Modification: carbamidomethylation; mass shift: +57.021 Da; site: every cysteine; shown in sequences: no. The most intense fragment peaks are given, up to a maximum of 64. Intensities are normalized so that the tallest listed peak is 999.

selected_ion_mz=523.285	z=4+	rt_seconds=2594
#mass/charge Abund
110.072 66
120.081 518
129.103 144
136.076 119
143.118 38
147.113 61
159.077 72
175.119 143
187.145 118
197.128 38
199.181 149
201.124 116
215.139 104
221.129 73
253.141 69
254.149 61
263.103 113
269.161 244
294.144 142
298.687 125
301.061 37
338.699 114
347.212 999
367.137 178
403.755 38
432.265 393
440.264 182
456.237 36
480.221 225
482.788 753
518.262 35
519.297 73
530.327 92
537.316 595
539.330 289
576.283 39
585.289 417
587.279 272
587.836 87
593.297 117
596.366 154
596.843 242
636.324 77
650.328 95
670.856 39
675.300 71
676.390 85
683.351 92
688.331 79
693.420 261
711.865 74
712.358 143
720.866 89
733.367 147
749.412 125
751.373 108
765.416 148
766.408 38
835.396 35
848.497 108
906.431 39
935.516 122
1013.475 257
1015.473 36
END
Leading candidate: DNHLLGTFDLTGIPPAPRGV (99%)
PTMs: none
Formula: C94H148N26O28
Monoisotopic mass: 2089.0956 Da
From protein: Endoplasmic reticulum chaperone BiP (HSPA5, P11021)
Protein positions: 475-494
Neutral mass: 2089.111 Da
Order not shown by the fragments: D1-H3, P15-V20
Identified fragments: y6 596.37 | y6(2+) 298.69 | y7 693.42 | y7(2+) 347.21 | y8(2+) 403.76 | y9(2+) 432.27 | y10(2+) 482.79 | y11(2+) 539.33 | y12(2+) 596.84 | y15(2+) 749.41 | b3 367.14 | b4 480.22 | b5 593.30 | b6 650.33 | b7 751.37 | b9 1013.48 | y7-NH3 676.39 | y7-NH3(2+) 338.70 | y11-H2O(2+) 530.33 | y12-H2O(2+) 587.84 | b5-NH3 576.28 | b7-H2O 733.37 | int. GT 159.08 | int. LT-CO 187.15 | int. LT-H2O 197.13 | int. LT 215.14 | int. FD 263.10 | Imm-H 110.07 | Imm-F 120.08

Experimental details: The sample was obtained from Homo sapiens. Frag. method: HCD.